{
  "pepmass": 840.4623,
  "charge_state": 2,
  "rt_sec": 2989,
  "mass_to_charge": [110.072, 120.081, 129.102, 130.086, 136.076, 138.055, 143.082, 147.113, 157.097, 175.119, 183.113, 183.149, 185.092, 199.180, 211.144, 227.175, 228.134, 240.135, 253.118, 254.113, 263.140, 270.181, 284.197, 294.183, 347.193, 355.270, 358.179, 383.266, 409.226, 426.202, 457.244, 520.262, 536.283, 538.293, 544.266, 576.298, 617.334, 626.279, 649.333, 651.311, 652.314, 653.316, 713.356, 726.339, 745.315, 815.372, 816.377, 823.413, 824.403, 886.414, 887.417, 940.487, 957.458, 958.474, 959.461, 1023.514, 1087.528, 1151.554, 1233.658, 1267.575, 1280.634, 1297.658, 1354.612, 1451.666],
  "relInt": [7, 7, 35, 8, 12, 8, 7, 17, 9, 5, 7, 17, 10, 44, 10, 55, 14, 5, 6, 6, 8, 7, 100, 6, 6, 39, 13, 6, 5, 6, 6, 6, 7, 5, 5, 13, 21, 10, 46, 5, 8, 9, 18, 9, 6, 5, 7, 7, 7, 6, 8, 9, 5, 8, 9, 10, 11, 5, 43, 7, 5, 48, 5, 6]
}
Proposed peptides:
- LLGVPIM[+15.9949]VQHTQAEK 99%
Formula: C74H126N20O22S | Theoretical neutral mass: 1678.9076 Da | Precursor error: +1.4 ppm | Share of listed intensity explained: 71% | Taxon: Drosophila melanogaster | Order taken from the database: P5-I6, V8-Q9, T11-Q12, A13-E14
Fragment assignments:
- y1, 147.113
- y3, 347.193
- y5, 576.298
- y6, 713.356
- y8, 940.487
- y9, 1087.528
- y9++, 544.266
- y11, 1297.658
- y11++, 649.333
- b2, 227.175
- b3, 284.197
- b4, 383.266
- y1-H2O, 129.102
- y1-NH3, 130.086
- y4-H2O, 457.244
- y7-H2O, 823.413
- y11-CH4SO, 1233.658
- y11-NH3, 1280.634
- y11-CH4SO++, 617.334
- a2, 199.180
- a4, 355.270
- int. GV, 157.097
- int. PI-CO, 183.149
- int. PI, 211.144
- int. VQ, 228.134
- int. LGV, 270.181
- int. PIM[+15.9949], 358.179
- imm H, 110.072

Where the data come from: Material from Drosophila melanogaster was analysed. The proteins had been digested by trypsin. Mass spectrometer: Q Exactive. Fragmentation method: HCD.